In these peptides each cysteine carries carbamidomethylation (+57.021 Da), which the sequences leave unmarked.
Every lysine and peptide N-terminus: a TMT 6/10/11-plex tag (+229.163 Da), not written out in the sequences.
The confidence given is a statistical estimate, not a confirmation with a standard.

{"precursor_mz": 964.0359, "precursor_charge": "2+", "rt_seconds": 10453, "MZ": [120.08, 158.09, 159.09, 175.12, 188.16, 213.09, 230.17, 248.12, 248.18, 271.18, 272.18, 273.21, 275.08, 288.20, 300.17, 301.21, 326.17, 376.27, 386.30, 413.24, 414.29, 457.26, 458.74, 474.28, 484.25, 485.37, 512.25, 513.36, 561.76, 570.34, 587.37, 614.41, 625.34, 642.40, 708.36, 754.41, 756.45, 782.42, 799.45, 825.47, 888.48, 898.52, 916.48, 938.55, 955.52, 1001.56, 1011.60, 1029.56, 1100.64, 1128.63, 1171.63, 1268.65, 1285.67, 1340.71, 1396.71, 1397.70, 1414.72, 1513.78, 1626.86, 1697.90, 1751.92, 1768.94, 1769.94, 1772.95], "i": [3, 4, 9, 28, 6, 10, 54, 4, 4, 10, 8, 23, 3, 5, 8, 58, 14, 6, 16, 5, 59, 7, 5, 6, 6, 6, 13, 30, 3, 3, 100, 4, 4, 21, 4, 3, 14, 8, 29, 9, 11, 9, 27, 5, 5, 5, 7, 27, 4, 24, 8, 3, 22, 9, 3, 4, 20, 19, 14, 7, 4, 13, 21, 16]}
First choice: ALVENCLVPDLWIR (0.99)
Precursor error: -1.4 ppm
Backbone bonds with an ion: 12 of 13
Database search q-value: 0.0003
From protein: Spliceosome associated factor 3, U4/U6 recycling protein (SART3, Q15020)
Location: 336-349
Protein's organism: Homo sapiens
Order taken from the database: P9-D10
Labelled peaks: 175.12 (y1), 288.20 (y2), 474.28 (y3), 587.37 (y4), 799.45 (y6), 898.52 (y7), 1011.60 (y8), 1171.63 (y9), 1285.67 (y10), 1414.72 (y11), 1513.78 (y12), 1626.86 (y13), 301.21 (b1), 414.29 (b2), 513.36 (b3), 642.40 (b4), 756.45 (b5), 916.48 (b6), 1029.56 (b7), 1128.63 (b8), 1340.71 (b10), 158.09 (y1-NH3), 271.18 (y2-NH3), 457.26 (y3-NH3), 570.34 (y4-NH3), 782.42 (y6-NH3), 1268.65 (y10-NH3), 1396.71 (y11-H2O), 1397.70 (y11-NH3), 273.21 (a1), 386.30 (a2), 485.37 (a3), 614.41 (a4), 888.48 (a6), 1001.56 (a7), 1100.64 (a8), 955.52 (prec-NH3 2+), 213.09 (PD internal), 272.18 (LW-CO internal), 275.08 (NC internal), 300.17 (LW internal), 326.17 (PDL internal), 512.25 (PDLW internal), 625.34 (PDLWI internal), 159.09 (immonium W), 230.17 (whole tag)

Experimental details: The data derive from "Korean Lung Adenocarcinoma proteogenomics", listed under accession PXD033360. Organism: Homo sapiens. Digestion enzyme: trypsin. Measured on Q Exactive (HCD).